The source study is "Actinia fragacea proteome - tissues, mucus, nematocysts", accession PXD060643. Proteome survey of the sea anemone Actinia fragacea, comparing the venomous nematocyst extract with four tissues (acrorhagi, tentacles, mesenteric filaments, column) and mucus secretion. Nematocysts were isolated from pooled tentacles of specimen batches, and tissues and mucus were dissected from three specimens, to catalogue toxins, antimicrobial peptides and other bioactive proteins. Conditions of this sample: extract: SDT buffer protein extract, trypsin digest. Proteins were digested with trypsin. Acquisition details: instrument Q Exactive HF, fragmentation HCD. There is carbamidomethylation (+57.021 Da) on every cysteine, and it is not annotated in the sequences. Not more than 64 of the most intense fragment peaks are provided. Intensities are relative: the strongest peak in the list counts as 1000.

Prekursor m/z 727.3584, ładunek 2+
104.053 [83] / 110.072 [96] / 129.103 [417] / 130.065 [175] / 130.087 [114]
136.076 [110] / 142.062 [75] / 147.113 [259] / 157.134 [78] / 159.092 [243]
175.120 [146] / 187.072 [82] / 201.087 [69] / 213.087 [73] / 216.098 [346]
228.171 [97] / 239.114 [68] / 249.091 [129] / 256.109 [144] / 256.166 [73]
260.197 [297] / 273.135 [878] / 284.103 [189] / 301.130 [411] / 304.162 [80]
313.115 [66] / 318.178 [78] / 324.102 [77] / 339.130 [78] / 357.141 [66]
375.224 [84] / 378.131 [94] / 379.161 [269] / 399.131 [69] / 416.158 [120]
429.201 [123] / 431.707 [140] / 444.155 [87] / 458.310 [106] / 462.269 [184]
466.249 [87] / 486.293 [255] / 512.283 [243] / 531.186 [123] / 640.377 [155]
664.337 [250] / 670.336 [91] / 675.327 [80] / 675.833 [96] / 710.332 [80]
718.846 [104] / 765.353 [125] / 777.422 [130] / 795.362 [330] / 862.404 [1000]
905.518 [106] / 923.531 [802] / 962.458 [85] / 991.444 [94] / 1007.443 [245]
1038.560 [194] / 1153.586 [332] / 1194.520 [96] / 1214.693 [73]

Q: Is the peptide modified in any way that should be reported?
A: No modification to report.

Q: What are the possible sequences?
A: {"NWDDPSVKHDLK": 0.99}

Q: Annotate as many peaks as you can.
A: 110.072 [H immonium], 129.103 [y1-H2O], 130.087 [y1-NH3], 147.113 [y1], 159.092 [W immonium], 213.087 [DP internal], 228.171 [VK internal], 260.197 [y2], 273.135 [a2], 284.103 [b2-NH3], 301.130 [b2], 375.224 [y3], 399.131 [b3-NH3], 416.158 [b3], 462.269 [y8 2+], 512.283 [y4], 531.186 [b4], 640.377 [y5], 664.337 [PSVKHD internal], 670.336 [y11 2+], 718.846 [prec-NH3 2+], 905.518 [y8-H2O], 923.531 [y8], 1038.560 [y9], 1153.586 [y10], 1194.520 [b10]

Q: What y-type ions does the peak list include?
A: y1, y2, y3, y4, y5, y8, y9, y10 and y11.

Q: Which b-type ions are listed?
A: b2, b3, b4 and b10.